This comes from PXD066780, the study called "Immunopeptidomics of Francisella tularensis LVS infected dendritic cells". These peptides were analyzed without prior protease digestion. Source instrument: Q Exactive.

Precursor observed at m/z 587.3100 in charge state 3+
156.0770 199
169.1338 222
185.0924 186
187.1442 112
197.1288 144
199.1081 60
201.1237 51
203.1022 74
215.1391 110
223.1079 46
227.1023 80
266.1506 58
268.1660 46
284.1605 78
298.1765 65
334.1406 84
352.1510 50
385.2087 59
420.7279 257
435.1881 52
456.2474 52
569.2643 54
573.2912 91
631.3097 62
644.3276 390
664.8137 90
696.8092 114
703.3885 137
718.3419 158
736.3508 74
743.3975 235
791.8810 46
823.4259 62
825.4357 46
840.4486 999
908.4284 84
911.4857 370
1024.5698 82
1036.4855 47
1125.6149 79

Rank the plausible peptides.
1. SPVTSYTIAPVANRFH [very strong, 99%]

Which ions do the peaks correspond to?
156.0770: y1, 573.2912: y4, 644.3276: y5, 743.3975: y6, 840.4486: y7, 420.7279: y7^2, 911.4857: y8, 456.2474: y8^2, 1024.5698: y9, 1125.6149: y10, 185.0924: b2, 284.1605: b3, 385.2087: b4, 736.3508: b7, 823.4259: y7-17, 266.1506: b3-18, 718.3419: b7-18, 169.1338: internal-PV-28, 187.1442: internal-TI-28, 197.1288: internal-PV, 201.1237: internal-VT, 215.1391: internal-TI, 268.1660: internal-APV, 298.1765: internal-PVT, 334.1406: internal-TSY-18, 352.1510: internal-TSY

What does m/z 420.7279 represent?
m/z 420.7279 is y7^2: the last 7 residues (PVANRFH), charge 2+.

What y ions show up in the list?
y1, y4, y5, y6, y7, y8, y9 and y10.

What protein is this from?
Transforming growth factor beta receptor type 3 (Tgfbr3, O88393, Mus musculus), residues 339 to 354.

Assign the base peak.
The m/z 840.4486 peak is y7, meaning the last 7 residues (PVANRFH), charge 1+.